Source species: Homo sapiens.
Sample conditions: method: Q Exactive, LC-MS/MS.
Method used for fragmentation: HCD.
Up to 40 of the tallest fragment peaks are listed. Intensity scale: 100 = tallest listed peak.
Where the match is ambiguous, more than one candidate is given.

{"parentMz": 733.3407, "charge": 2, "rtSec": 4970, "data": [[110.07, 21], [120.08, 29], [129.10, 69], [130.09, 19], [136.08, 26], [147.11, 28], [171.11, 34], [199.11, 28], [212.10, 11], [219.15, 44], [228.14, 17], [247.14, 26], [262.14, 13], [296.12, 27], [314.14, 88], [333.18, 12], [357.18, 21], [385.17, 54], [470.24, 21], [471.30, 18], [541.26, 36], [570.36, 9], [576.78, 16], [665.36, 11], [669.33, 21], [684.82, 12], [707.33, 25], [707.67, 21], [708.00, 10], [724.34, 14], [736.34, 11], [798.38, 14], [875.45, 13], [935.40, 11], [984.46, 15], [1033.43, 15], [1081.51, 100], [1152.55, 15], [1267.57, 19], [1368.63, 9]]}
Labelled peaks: [(147.11, "y1 +K"), (262.14, "y2 +D"), (333.18, "y3 +A"), (470.24, "y4 +H"), (669.33, "y6 +AQ"), (798.38, "y7 +E"), (984.46, "y8 +W"), (1081.51, "y9 +P"), (541.26, "y9^2"), (1152.55, "y10 +A"), (576.78, "y10^2"), (1267.57, "y11 +D"), (1368.63, "y12 +T"), (199.11, "b2 +PT"), (314.14, "b3 +D"), (385.17, "b4 +A"), (129.10, "y1-18"), (130.09, "y1-17"), (296.12, "b3-18"), (171.11, "a2"), (357.18, "a4"), (724.34, "parent-18^2"), (110.07, "immonium H")]
Interpretation: PTDAPWEAQHADK
Confidence: 0.99
Modified residues: none; Molecular formula: C64H92N18O22; Monoisotopic mass: 1464.6634 Da; Explained intensity: 69%; Bond coverage: 11 of 12; Organism: Homo sapiens; Measured neutral mass: 1464.667 Da